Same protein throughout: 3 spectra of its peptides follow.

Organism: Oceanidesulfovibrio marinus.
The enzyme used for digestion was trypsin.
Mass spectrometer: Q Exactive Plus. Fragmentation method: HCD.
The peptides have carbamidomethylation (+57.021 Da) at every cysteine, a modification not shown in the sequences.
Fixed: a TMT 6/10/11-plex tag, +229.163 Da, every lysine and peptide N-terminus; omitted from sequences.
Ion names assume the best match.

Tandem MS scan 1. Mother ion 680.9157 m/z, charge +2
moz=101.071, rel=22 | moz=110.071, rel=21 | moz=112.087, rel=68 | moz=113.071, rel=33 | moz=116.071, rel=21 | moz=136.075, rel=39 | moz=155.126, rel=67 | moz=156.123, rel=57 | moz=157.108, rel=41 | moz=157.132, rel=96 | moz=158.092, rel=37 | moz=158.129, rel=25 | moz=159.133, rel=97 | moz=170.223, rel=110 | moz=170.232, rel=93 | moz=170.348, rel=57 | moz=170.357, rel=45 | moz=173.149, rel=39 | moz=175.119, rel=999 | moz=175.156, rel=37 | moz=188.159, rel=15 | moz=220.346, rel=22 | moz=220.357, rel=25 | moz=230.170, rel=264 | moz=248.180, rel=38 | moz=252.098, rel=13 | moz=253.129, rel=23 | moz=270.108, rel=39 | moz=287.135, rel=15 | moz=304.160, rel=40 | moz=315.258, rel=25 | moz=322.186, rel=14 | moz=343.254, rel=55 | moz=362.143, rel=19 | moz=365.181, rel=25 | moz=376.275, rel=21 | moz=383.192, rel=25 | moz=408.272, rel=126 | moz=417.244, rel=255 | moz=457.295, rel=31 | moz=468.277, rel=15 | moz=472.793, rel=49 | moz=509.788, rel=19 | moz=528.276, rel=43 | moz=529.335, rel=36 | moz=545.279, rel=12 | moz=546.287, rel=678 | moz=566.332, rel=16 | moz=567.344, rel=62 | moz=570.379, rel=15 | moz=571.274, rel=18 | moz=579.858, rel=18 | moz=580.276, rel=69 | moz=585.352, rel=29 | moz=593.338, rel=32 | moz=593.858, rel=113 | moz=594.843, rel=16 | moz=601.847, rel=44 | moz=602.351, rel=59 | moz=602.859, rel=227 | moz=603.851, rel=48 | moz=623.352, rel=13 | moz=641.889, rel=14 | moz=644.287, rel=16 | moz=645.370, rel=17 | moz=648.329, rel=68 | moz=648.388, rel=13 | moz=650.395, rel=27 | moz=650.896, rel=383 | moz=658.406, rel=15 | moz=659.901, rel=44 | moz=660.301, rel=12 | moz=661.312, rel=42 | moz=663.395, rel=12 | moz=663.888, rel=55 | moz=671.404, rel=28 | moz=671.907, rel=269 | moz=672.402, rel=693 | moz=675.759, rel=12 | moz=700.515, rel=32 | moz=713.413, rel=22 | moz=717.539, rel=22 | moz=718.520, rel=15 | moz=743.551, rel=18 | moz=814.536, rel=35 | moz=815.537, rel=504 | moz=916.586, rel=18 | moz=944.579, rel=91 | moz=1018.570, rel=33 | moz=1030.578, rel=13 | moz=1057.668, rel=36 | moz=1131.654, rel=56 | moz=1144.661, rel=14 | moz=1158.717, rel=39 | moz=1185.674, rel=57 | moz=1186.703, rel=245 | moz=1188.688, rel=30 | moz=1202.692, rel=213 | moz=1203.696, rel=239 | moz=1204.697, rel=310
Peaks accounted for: 175.119 -> y1 +R; 304.160 -> y2 +E; 417.244 -> y3 +L; 546.287 -> y4 +E; 661.312 -> y5 +D; 1018.570 -> y6 +K; 509.788 -> y6^2; 343.254 -> b1 +L; 700.515 -> b2 +K; 815.537 -> b3 +D; 944.579 -> b4 +E; 472.793 -> b4^2; 1057.668 -> b5 +L; 529.335 -> b5^2; 1186.703 -> b6 +E; 593.858 -> b6^2; 157.108 -> y1-18; 158.092 -> y1-17; 287.135 -> y2-17; 528.276 -> y4-18; 644.287 -> y5-17; 315.258 -> a1; 916.586 -> a4; 1158.717 -> a6; 671.907 -> precursor-18^2; 672.402 -> precursor-17^2; 112.087 -> imm R-17; 230.170 -> whole tag
Match: LKDELER
Estimated confidence: 99%
Also possible: none in contention

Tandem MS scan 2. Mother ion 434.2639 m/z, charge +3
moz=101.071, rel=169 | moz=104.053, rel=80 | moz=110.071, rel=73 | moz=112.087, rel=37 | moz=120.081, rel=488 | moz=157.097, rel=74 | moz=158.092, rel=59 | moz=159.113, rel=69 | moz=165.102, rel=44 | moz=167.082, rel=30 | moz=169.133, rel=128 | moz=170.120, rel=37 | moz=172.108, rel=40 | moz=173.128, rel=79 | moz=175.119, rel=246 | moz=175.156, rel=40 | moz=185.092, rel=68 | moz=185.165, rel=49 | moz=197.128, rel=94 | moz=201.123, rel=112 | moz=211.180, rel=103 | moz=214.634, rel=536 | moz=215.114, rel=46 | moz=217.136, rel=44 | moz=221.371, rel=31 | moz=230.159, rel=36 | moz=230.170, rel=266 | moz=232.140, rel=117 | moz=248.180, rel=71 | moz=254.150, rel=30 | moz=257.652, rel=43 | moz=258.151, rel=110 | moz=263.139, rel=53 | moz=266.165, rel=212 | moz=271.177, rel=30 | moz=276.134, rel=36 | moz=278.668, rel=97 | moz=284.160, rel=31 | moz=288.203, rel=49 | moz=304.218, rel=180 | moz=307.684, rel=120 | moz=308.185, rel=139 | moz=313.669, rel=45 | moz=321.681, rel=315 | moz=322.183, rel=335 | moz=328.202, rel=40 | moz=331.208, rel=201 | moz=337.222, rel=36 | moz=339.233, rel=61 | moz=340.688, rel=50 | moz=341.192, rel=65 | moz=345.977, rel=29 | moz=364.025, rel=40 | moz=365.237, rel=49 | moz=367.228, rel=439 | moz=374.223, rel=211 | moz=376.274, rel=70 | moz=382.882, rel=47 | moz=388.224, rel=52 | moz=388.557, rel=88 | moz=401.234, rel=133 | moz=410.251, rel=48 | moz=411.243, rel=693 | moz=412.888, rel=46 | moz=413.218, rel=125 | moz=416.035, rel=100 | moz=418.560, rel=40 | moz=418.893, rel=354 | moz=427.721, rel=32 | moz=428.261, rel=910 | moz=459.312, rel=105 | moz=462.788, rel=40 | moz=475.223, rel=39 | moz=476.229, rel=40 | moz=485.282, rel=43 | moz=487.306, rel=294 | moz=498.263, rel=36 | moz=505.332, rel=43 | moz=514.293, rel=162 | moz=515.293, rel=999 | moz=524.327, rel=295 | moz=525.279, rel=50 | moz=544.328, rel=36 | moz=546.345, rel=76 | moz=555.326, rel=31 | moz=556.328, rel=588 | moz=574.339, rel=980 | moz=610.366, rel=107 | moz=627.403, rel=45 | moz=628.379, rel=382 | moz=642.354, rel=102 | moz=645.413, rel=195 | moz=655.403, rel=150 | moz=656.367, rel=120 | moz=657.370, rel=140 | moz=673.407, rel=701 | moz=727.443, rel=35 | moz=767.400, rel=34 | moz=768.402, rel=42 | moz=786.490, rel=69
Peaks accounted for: 175.119 -> y1 +R; 232.140 -> y2 +G; 331.208 -> y3 +V; 428.261 -> y4 +P; 214.634 -> y4^2; 515.293 -> y5 +S; 258.151 -> y5^2; 628.379 -> y6 +L; 727.443 -> y7 +V; 374.223 -> b2 +GS; 487.306 -> b3 +I; 574.339 -> b4 +S; 673.407 -> b5 +V; 786.490 -> b6 +L; 158.092 -> y1-17; 215.114 -> y2-17; 410.251 -> y4-18; 498.263 -> y5-17; 610.366 -> y6-18; 556.328 -> b4-18; 655.403 -> b5-18; 459.312 -> a3; 546.345 -> a4; 645.413 -> a5; 157.097 -> internal VG; 167.082 -> internal SP-18; 169.133 -> internal PV-28; 173.128 -> internal SI-28; 185.092 -> internal SP; 197.128 -> internal PV; 201.123 -> internal SI; 254.150 -> internal PVG; 284.160 -> internal SPV; 112.087 -> imm R-17; 230.170 -> whole tag
Match: GSISVLSPVGR
Estimated confidence: 99%
Also possible: none in contention

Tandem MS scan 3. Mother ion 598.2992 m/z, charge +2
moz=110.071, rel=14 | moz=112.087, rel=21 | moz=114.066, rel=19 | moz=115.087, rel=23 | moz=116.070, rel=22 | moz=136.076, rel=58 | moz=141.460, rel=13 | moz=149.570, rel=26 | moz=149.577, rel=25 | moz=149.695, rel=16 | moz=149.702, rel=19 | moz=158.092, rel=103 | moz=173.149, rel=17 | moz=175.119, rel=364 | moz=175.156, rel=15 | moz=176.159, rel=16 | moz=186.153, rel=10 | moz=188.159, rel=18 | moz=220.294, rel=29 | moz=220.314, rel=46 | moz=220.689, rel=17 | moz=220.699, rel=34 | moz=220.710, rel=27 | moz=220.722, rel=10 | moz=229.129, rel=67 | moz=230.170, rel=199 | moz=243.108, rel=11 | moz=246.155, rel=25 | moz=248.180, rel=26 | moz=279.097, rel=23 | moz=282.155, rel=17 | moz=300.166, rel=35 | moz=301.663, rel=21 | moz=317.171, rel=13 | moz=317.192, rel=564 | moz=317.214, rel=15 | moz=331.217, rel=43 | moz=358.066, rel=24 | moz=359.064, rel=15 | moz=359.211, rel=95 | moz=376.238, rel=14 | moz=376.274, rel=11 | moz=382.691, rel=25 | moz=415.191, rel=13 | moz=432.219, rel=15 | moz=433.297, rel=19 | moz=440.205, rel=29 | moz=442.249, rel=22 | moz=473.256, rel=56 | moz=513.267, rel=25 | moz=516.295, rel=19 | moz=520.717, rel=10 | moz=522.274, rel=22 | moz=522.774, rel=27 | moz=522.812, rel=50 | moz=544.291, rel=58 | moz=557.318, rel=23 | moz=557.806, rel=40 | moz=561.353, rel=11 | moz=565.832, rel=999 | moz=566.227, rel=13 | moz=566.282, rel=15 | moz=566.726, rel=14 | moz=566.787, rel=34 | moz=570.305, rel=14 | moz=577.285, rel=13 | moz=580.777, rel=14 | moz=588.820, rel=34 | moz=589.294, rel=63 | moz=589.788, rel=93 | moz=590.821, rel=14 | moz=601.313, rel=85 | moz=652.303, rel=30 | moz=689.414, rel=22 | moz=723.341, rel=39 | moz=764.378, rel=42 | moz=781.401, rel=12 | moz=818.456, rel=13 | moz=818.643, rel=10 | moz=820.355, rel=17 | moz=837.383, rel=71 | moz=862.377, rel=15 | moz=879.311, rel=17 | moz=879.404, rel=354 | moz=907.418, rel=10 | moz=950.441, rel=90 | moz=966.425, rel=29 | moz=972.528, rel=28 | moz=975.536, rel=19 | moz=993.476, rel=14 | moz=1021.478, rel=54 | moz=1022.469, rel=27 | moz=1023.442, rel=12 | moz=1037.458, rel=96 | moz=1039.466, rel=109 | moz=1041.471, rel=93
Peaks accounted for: 175.119 -> y1 +R; 246.155 -> y2 +A; 317.192 -> y3 +A; 432.219 -> y4 +D; 652.303 -> y6 +GY; 723.341 -> y7 +A; 837.383 -> y8 +N; 359.211 -> b1 +E; 473.256 -> b2 +N; 544.291 -> b3 +A; 601.313 -> b4 +G; 764.378 -> b5 +Y; 879.404 -> b6 +D; 950.441 -> b7 +A; 1021.478 -> b8 +A; 158.092 -> y1-17; 229.129 -> y2-17; 300.166 -> y3-17; 415.191 -> y4-17; 820.355 -> y8-17; 862.377 -> b6-17; 331.217 -> a1; 516.295 -> a3; 993.476 -> a8; 589.294 -> precursor-18^2; 589.788 -> precursor-17^2; 243.108 -> internal NAG; 279.097 -> internal YD; 112.087 -> imm R-17; 136.076 -> imm Y; 230.170 -> whole tag
Match: ENAGYDAAR
Estimated confidence: 99%
Also possible: none in contention

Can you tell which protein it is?
Transcription elongation factor GreA (greA, A0A6P1ZF52).

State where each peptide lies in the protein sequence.
LKDELER (14-20), ENAGYDAAR (43-51), GSISVLSPVGR (116-126).

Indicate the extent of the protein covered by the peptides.
27 of 161 residues covered (17%).